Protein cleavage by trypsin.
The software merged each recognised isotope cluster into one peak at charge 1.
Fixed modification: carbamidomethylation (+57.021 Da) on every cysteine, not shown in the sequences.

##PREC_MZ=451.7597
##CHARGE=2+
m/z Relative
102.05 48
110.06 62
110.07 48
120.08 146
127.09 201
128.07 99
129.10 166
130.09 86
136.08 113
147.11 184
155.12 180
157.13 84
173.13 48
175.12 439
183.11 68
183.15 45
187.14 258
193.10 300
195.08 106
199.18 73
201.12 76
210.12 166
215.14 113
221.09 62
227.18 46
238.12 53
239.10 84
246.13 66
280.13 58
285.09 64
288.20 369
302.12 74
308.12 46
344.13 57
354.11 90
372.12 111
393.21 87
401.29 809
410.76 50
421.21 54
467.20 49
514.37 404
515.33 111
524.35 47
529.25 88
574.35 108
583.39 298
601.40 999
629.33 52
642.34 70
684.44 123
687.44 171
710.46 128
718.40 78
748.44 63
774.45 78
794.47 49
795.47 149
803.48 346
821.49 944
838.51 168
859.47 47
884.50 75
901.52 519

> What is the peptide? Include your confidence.
#1 [+26.0157]-QM[+15.9949]SLLLR - 0.85

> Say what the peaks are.
a1 (127.09), y1 (175.12), b2-CH4SO (238.12), b2-NH3 (285.09), y2 (288.20), b2 (302.12), b3-NH3 (372.12), y3 (401.29), y4 (514.37), y5-H2O (583.39), y5 (601.40), y6-CH4SO (684.44), y6 (748.44)

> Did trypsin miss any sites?
No missed cleavages.